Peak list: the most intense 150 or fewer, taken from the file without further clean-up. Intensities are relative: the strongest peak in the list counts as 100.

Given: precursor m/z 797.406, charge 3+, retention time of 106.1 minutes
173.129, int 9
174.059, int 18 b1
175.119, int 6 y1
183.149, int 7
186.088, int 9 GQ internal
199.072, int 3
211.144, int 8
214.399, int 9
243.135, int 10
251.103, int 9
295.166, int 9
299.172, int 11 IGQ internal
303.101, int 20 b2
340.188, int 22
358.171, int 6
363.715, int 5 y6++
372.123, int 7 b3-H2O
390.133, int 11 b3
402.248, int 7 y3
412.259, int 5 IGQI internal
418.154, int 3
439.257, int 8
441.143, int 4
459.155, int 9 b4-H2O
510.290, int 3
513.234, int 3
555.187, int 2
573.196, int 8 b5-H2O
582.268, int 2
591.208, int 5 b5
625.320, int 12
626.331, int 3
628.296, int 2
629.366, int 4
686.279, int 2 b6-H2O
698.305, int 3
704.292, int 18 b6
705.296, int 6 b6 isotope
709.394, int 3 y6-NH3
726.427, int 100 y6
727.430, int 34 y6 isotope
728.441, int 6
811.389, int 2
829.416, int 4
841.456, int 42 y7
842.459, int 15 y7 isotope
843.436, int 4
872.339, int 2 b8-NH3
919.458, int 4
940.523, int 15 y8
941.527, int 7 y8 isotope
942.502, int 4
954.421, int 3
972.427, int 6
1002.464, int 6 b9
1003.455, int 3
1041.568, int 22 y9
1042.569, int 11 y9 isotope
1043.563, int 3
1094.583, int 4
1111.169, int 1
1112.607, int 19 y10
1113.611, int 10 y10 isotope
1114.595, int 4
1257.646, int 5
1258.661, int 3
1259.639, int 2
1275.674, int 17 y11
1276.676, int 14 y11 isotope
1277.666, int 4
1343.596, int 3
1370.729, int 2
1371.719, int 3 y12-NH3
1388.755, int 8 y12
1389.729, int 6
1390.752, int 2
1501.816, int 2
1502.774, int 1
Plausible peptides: {"(+42.01)-MESSNIGQILYATVDPNINIR": 0.99}
Mods: acetylation on the N-terminus
Formula: C103H168N28O35S
Monoisotopic mass: 2389.1948 Da
Intensity explained: 68%
Bond coverage: 14 of 20
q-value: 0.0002
Source protein: Importin subunit beta, putative (PF3D7_0815200, Q8IAY9)
Protein positions: 1-21
Protein's organism: Plasmodium falciparum
Neutral mass: 2389.196 Da
Order not shown by the fragments: S4-N5, G7-I9, P16-I18, N19-I20

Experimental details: Sample species: Plasmodium falciparum 3D7. The study identifies proteins associated with var virulence gene regulatory elements in Plasmodium falciparum by targeting a tagged, catalytically inactive Cas9 to var promoters or introns, cross-linking, and immunoprecipitating chromatin for label-free proteomics. A non-targeted dCas9 strain served as background control, with replicate immunoprecipitations per strain. Enzymatic digestion was performed using trypsin. Peptides were fragmented with HCD and the spectra were recorded on Q Exactive HF-X.